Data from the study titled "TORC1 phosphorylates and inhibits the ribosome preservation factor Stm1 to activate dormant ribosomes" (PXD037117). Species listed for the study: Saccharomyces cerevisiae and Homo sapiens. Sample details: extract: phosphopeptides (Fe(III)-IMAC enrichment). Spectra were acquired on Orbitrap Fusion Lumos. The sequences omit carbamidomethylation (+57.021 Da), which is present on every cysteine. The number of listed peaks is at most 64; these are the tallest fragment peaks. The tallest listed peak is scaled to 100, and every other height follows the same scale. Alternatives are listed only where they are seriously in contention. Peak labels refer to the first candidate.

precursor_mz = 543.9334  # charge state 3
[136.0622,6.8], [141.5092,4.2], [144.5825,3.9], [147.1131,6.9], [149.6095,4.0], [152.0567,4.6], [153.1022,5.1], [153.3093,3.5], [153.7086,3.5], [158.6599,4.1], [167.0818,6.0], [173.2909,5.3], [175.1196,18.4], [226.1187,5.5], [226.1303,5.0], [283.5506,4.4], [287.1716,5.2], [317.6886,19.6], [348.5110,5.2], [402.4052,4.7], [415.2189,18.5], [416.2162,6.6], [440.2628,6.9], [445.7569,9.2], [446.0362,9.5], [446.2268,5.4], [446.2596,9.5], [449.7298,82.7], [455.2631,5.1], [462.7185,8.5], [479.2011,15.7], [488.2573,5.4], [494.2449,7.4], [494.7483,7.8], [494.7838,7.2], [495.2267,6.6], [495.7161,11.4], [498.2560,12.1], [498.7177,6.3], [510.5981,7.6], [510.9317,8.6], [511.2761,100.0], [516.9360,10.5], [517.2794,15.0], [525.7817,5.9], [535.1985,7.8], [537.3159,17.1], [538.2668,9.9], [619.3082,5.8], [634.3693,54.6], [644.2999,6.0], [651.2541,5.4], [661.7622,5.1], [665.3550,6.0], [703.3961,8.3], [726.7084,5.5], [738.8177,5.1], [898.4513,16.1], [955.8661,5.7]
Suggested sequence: none found